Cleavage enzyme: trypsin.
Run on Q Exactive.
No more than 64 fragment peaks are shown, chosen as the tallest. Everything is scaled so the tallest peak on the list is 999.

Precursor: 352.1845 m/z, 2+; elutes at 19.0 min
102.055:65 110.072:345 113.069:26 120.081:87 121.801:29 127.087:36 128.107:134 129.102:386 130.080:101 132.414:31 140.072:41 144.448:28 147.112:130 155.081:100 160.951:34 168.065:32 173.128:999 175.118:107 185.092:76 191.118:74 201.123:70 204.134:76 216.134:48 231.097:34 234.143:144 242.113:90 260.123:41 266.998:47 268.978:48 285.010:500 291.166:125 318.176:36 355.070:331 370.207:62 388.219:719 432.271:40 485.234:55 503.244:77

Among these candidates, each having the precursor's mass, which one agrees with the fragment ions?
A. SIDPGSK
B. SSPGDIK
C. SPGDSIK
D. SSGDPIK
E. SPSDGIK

Answer A: SIDPGSK. Matched b and y ions per candidate: 6 for A, 1 for B, 3 for C, 1 for D and 2 for E.

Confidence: high
Annotated peaks: 147.112: y1, 234.143: y2, 291.166: y3, 388.219: y4, 503.244: y5, 201.123: b2, 129.102: y1-H2O, 216.134: y2-H2O, 370.207: y4-H2O, 485.234: y5-H2O, 173.128: a2, 127.087: internal PG-CO, 155.081: internal PG, 242.113: internal PGS